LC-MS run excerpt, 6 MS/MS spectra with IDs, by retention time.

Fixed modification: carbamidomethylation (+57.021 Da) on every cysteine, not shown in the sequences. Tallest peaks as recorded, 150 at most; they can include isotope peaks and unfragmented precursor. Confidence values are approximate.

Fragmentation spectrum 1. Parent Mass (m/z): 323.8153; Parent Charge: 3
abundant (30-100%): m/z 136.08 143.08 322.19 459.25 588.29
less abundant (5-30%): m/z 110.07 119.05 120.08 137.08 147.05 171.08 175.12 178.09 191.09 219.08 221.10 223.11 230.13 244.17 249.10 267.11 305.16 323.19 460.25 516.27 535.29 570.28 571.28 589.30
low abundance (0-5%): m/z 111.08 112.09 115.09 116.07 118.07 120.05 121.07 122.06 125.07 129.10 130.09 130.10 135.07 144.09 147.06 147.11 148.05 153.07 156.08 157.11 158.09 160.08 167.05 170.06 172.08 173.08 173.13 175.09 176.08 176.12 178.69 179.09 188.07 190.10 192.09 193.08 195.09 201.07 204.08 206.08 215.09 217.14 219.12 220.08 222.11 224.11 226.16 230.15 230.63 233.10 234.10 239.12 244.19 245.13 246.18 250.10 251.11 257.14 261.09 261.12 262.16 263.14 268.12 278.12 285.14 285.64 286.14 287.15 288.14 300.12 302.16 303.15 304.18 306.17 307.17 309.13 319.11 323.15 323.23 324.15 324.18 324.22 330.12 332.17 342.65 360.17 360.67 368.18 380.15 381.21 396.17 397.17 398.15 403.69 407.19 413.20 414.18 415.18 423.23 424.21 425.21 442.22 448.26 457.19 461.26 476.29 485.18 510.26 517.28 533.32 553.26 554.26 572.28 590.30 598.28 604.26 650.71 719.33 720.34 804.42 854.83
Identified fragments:
immonium H	110.07
immonium H isotope	111.08
immonium R-NH3	112.09
immonium F	120.08
immonium Y	136.08
immonium Y isotope	137.08
y1-H2O	157.11
y1-NH3	158.09
y1	175.12
y1 isotope	176.12
internal SM-CO	191.09
internal SM-CO isotope	192.09
internal SM-H2O	201.07
internal SM	219.08
internal SM isotope	220.08
a2	223.11
a2 isotope	224.11
y3++	230.13
y3++ isotope	230.63
internal ME-CO	233.10
internal ME-CO isotope	234.10
internal EH-CO	239.12
internal EH-H2O	249.10
internal EH-H2O isotope	250.10
internal EH-H2O 2nd isotope	251.11
internal HF-CO	257.14
internal ME	261.09
internal EH	267.11
internal EH isotope	268.12
internal HF	285.14
y4-H2O++	285.64
y4-H2O++ isotope	286.14
y2-H2O	304.18
y2-NH3	305.16
y2-NH3 isotope	306.17
y2-NH3 2nd isotope	307.17
y2	322.19
y2 isotope	323.19
y5++	360.17
y5++ isotope	360.67
internal EHF-H2O	396.17
internal EHF-H2O isotope	397.17
internal MEH	398.15
y6++	403.69
internal EHF	414.18
internal EHF isotope	415.18
y3-NH3	442.22
y3	459.25
y3 isotope	460.25
y3 2nd isotope	461.26
internal SMEH	485.18
y4-H2O	570.28
y4	588.29
y4 isotope	589.30
y4 2nd isotope	590.30
y5	719.33
y5 isotope	720.34
Hits:
- YSMEHFR: 99%
Elemental formula: C43H60N12O12S
Error: +6.8 ppm

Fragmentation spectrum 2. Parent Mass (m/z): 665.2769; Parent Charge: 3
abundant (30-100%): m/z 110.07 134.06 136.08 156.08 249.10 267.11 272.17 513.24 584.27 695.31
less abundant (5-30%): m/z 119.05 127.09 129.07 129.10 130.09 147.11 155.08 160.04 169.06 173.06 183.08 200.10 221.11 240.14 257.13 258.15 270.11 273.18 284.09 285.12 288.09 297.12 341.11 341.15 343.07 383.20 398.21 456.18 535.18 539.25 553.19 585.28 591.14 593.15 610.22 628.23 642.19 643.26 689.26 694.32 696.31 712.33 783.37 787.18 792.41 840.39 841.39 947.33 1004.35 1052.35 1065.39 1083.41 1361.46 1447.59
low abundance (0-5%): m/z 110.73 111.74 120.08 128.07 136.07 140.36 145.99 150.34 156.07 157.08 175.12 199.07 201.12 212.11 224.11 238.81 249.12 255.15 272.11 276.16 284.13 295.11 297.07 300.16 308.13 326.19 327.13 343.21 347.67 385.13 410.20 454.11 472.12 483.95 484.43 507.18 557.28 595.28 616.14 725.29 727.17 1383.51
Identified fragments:
immonium H	110.07
internal GP-CO	127.09
internal GA	129.07
y2-H2O++	134.06
internal GP	155.08
y1	156.08
y1 isotope	157.08
b2-H2O	169.06
internal GD	173.06
internal AQ	200.10
internal GAQ	257.13
y2-H2O	267.11
internal DGP	270.11
b3-H2O	284.09
internal PAD	284.13
y2	285.12
internal DDG	288.09
internal ADL	300.16
internal GDGP	327.13
b4-H2O	341.11
internal DGPA	341.15
y6-H2O++	347.67
y3	398.21
b5	456.18
y4	513.24
b6-H2O	553.19
y5	584.27
y5 isotope	585.28
b7-H2O	610.22
b7	628.23
y6-H2O	694.32
y6-NH3	695.31
y6-NH3 isotope	696.31
y6	712.33
b8	725.29
y7	783.37
y8	840.39
y8 isotope	841.39
b12-H2O	1065.39
b12	1083.41
Hits:
- EGDGPDGPADDGAGAQADLEH: 99%
Elemental formula: C79H116N24O37
Error: +7.8 ppm

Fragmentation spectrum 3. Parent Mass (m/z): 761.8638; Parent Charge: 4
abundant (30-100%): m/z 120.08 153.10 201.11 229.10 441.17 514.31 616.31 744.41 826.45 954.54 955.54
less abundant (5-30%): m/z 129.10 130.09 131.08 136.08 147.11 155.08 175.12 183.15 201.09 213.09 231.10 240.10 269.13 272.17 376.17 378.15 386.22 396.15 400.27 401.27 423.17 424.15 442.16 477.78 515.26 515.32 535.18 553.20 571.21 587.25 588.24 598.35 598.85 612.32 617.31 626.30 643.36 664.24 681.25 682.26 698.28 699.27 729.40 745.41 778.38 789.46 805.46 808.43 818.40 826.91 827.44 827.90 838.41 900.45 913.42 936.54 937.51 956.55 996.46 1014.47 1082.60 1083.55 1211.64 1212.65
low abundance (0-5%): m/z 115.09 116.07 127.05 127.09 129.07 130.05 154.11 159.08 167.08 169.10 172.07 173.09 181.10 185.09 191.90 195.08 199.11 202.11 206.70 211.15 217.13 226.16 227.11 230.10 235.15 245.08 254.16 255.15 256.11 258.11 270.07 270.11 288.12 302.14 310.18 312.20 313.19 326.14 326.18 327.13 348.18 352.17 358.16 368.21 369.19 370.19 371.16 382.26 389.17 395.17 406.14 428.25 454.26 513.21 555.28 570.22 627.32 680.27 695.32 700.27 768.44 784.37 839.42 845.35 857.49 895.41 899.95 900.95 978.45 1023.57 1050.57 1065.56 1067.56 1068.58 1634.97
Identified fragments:
immonium F	120.08
y1-H2O	129.10
y1-NH3	130.09
y1	147.11
internal PGN	269.13
internal SAE-H2O	270.11
internal SAE	288.12
internal AET	302.14
internal PLT	312.20
internal NPR	368.21
y3-H2O	382.26
internal SAET	389.17
y3	400.27
y3 isotope	401.27
internal PGNGD	441.17
y8++	477.78
y4	514.31
y4 isotope	515.32
internal PLTEN	555.28
internal PGNGDE	570.22
y5	643.36
y6	744.41
y6 isotope	745.41
y7	857.49
y16++	899.95
y16++ isotope	900.45
y16++ 2nd isotope	900.95
y8-H2O	936.54
y8-NH3	937.51
y8	954.54
y8 isotope	955.54
y8 2nd isotope	956.55
y9-NH3	1065.56
y9	1082.60
y10	1211.64
Hits:
- CKPDLSAETPM(ox)FPGNGDEQPLTENPRK: 90%
Elemental formula: C128H202N36O46S2
Error: +8.1 ppm

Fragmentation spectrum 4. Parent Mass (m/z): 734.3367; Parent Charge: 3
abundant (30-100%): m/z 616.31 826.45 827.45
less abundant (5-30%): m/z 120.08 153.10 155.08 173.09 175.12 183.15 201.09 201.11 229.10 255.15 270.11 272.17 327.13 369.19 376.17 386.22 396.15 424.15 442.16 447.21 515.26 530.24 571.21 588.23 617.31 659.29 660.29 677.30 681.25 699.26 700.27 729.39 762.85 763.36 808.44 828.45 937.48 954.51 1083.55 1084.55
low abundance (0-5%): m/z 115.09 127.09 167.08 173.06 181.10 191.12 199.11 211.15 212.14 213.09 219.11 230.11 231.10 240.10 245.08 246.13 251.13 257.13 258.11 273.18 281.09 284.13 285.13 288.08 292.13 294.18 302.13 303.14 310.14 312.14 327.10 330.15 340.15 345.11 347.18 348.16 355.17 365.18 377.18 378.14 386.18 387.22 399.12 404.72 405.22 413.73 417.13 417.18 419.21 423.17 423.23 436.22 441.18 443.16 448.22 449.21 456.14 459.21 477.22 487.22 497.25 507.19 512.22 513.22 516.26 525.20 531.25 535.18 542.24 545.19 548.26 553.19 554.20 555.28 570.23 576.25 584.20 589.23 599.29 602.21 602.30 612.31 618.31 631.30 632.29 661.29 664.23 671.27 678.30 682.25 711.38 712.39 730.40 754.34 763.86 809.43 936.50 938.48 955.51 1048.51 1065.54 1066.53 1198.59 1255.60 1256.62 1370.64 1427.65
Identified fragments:
immonium F	120.08
internal PG-CO	127.09
internal PG	155.08
internal GN(deam)	173.06
a2	173.09
y1	175.12
internal TP-H2O	181.10
internal PL-CO	183.15
internal TP	199.11
b2	201.09
internal PM-CO	201.11
internal PL	211.15
internal ET-H2O	213.09
internal PM	229.10
internal PM isotope	230.11
internal ET	231.10
internal EQ-H2O	240.10
internal DE	245.08
y2-NH3	255.15
internal EQ	258.11
internal PGN(deam)	270.11
y2	272.17
y2 isotope	273.18
b3-H2O	284.13
internal N(deam)GD	288.08
b3	302.13
b3 isotope	303.14
internal TPM-H2O	312.14
internal PGN(deam)G	327.13
internal TPM	330.15
internal GN(deam)GD	345.11
internal EQP	355.17
y3-NH3	369.19
internal PMF	376.17
internal PMF isotope	377.18
y3	386.22
y3 isotope	387.22
y7-H2O++	404.72
y7++	413.73
internal N(deam)GDE	417.13
internal FPGN(deam)	417.18
internal PGN(deam)GD	442.16
internal PGN(deam)GD isotope	443.16
internal TPMF	477.22
y4-H2O	497.25
b5-H2O	512.22
b5-H2O isotope	513.22
y4	515.26
y4 isotope	516.26
internal PMFPG	530.24
internal PMFPG isotope	531.25
internal PLTEN	555.28
internal PGN(deam)GDE	571.21
y5-NH3	599.29
y5	616.31
y5 isotope	617.31
y5 2nd isotope	618.31
b6-H2O	659.29
b6-H2O isotope	660.29
b6-H2O 2nd isotope	661.29
b6	677.30
b6 isotope	678.30
y6-H2O	711.38
y6-H2O isotope	712.39
y6	729.39
y6 isotope	730.40
y14-NH3++	754.34
y14++	762.85
y14++ isotope	763.36
y14++ 2nd isotope	763.86
y7-H2O	808.44
y7-NH3	809.43
y7	826.45
y7 isotope	827.45
y7 2nd isotope	828.45
y8-H2O	936.50
y8-NH3	937.48
y8-NH3 isotope	938.48
y8	954.51
y8 isotope	955.51
y9-H2O	1065.54
y9-NH3	1066.53
y9	1083.55
y9 isotope	1084.55
y11	1255.60
y11 isotope	1256.62
y12	1370.64
y13	1427.65
Hits:
- AETPMFPGN(deam)GDEQPLTENPR: 99%
Elemental formula: C93H141N25O35S
Error: +6.4 ppm

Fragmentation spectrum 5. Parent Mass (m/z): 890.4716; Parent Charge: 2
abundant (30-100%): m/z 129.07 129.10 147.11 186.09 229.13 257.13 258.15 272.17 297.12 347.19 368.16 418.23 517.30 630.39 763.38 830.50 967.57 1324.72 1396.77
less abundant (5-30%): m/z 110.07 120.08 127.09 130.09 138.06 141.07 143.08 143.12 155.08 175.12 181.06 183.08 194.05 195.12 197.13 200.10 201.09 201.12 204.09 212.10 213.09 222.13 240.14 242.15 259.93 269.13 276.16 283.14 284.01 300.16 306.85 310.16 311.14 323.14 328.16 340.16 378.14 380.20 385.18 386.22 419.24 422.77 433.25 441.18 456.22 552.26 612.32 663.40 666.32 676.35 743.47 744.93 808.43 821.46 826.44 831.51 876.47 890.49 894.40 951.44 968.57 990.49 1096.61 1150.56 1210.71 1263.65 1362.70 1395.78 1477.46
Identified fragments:
immonium H	110.07
b2	129.07
y1-H2O	129.10
y1-NH3	130.09
internal AA	143.08
y1	147.11
internal AE-H2O	183.08
b3	186.09
internal AQ	200.10
internal AE	201.09
internal SL	201.12
a4	229.13
internal VAA	242.15
b4	257.13
y2-H2O	258.15
y2	276.16
internal AGAQ	328.16
y3	347.19
b5-NH3	368.16
internal LEH	380.20
b5	385.18
y4	418.23
y4 isotope	419.24
b6	456.22
y5	517.30
y6	630.39
b8-H2O	666.32
y7	743.47
y16++	826.44
y8	830.50
y9	967.57
y9 isotope	968.57
y10	1096.61
b12	1150.56
b13	1263.65
y12	1324.72
b14	1362.70
y13	1395.78
Hits:
- GAGAQADLEHSLLVAAEK: 99%
Elemental formula: C76H126N22O27
Error: +6.9 ppm

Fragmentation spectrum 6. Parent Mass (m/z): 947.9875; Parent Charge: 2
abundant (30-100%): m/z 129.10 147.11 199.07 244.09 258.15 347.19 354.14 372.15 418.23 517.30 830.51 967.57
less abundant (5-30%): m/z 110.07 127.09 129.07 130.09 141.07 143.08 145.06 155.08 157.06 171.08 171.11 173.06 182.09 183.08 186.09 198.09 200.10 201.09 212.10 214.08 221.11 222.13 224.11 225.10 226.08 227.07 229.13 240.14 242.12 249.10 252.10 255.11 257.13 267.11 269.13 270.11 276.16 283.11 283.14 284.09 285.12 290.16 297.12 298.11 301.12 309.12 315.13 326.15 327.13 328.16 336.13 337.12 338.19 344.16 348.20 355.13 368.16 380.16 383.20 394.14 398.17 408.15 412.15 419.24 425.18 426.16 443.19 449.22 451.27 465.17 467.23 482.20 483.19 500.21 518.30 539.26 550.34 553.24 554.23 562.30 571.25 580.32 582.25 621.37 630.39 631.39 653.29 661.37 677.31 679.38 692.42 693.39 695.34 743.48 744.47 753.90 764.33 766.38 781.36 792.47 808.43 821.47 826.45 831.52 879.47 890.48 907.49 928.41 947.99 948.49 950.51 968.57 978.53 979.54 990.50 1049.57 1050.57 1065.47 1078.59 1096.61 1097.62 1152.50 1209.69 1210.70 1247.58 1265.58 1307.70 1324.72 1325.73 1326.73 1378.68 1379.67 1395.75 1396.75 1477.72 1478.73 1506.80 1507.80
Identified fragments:
immonium H	110.07
internal GA	129.07
y1-H2O	129.10
y1-NH3	130.09
internal AA	143.08
a2	145.06
y1	147.11
internal VA	171.11
b2	173.06
internal AE-H2O	183.08
internal GAG	186.09
internal AQ	200.10
internal AE	201.09
internal HS	225.10
b3-H2O	226.08
b3	244.09
internal EH-H2O	249.10
internal GAQ	257.13
y2-H2O	258.15
internal EH	267.11
y2	276.16
b4-H2O	283.11
b4	301.12
internal QAD	315.13
internal AGAQ	328.16
internal HSL	338.19
a5	344.16
y3	347.19
y3 isotope	348.20
b5-H2O	354.14
b5	372.15
y4	418.23
y4 isotope	419.24
internal HSLL	451.27
internal LEHS	467.23
b6-H2O	482.20
b6-NH3	483.19
b6	500.21
y5	517.30
y5 isotope	518.30
b7-H2O	553.24
b7	571.25
y6	630.39
y6 isotope	631.39
y7	743.48
y7 isotope	744.47
y14-NH3++	753.90
b16-NH3++	766.38
b9-H2O	781.36
y16++	826.45
y8	830.51
y8 isotope	831.52
y18++	890.48
b10	928.41
prec++	947.99
prec++ isotope	948.49
y9	967.57
y9 isotope	968.57
b11	1065.47
y10-H2O	1078.59
y10	1096.61
y10 isotope	1097.62
b12	1152.50
y11	1209.69
y11 isotope	1210.70
b13-H2O	1247.58
b13	1265.58
y12-NH3	1307.70
y12	1324.72
y12 isotope	1325.73
y12 2nd isotope	1326.73
b14	1378.68
y13	1395.75
y13 isotope	1396.75
y14-NH3	1506.80
y14-NH3 isotope	1507.80
Hits:
- DGAGAQADLEHSLLVAAEK: 99%
Elemental formula: C80H131N23O30
Error: +9.1 ppm

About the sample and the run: The origin of the sample is Homo sapiens. Fragment ions were generated by HCD.